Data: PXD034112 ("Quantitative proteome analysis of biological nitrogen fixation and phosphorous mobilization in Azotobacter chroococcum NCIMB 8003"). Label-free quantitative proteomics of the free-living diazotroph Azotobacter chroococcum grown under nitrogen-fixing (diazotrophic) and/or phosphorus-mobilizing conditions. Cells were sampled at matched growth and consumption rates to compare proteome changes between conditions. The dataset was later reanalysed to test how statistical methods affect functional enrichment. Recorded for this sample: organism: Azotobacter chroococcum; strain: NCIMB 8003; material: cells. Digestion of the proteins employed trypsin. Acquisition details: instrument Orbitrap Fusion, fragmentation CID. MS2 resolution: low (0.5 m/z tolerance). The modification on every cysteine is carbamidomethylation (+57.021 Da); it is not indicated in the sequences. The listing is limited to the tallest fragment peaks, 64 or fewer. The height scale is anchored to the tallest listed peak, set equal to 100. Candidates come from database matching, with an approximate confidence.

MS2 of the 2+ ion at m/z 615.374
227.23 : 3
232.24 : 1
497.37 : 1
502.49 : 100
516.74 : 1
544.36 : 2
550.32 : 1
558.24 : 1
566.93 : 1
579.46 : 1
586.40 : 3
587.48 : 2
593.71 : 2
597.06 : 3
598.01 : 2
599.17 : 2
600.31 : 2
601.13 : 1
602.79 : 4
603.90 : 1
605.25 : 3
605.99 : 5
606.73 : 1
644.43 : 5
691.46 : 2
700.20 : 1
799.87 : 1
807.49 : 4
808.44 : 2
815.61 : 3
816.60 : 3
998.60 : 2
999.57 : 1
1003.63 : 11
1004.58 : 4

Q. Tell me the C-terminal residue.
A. It is arginine (R).

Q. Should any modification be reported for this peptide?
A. Nope.

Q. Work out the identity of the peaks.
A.
- 644.43: y6
- 807.49: y7 +Y
- 1003.63: y9 +PV
- 502.49: y9^2
- 227.23: b2 +LL
- 586.40: b5 +PVY
- 998.60: b9
- 808.44: y7 M+1
- 999.57: b9 M+1
- 1004.58: y9 M+1

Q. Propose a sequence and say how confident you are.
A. LLPVYGEILGR, 99%

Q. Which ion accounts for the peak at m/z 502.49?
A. For m/z 502.49, the assignment is y9^2: the last 9 residues (PVYGEILGR), charge 2+.